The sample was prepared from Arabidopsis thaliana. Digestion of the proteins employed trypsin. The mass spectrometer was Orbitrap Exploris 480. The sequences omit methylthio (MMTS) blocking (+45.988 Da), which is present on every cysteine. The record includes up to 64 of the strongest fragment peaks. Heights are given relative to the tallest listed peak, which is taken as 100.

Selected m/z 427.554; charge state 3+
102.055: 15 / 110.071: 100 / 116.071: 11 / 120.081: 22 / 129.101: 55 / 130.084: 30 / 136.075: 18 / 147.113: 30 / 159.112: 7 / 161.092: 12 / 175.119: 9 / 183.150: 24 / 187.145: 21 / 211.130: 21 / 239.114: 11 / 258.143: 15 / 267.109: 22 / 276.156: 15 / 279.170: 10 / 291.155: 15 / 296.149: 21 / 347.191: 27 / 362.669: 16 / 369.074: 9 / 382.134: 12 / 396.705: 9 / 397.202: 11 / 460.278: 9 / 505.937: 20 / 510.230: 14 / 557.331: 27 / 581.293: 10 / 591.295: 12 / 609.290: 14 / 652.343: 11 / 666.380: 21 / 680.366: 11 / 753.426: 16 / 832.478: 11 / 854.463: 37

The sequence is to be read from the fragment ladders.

Precursor (3+) at m/z 427.554: neutral mass 1279.640 Da.

In the y series, reading runs from the C-terminus and begins at water plus a proton (19.018):
y1 147.113: +128.095 = K
y2 276.156: +129.043 = E
y3 347.191: +71.035 = A
y4 460.278: +113.087 = L/I
y5 557.331: +97.053 = P
Step from the final y ion to the whole peptide (MH+): 723.32 = an unassigned stretch

The b series goes from the N-terminus, and its starting value is a proton (1.007):
b2 267.109: +266.102 = a gap that may be E + H (this step gives no order)
b3 382.134: +115.025 = D
b4 510.230: +128.096 = K
b5 609.290: +99.060 = V

Given the precursor mass, the b ion at 609.290 and the y ion at 557.331 break bonds that are 115.03 apart: D

The steps fix <266.102>DKVDPLAEK, where a mass stands for residues that they leave open. Leu and Ile weigh the same, so both are written L.

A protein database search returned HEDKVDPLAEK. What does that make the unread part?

HE weighs 266.102, for the gap of 266.102.
Total: 1279.641 Da calculated, 1279.640 Da from the precursor.

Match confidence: 99%
Fragment matches: 102.055 = immonium E, 110.071 = immonium H, 129.101 = y1-H2O, 147.113 = y1, 239.114 = a2, 258.143 = y2-H2O, 267.109 = b2, 276.156 = y2, 279.170 = y5++, 296.149 = b5-H2O++, 347.191 = y3, 362.669 = b6++, 382.134 = b3, 460.278 = y4, 510.230 = b4, 557.331 = y5, 591.295 = b5-H2O, 609.290 = b5, 753.426 = y7-H2O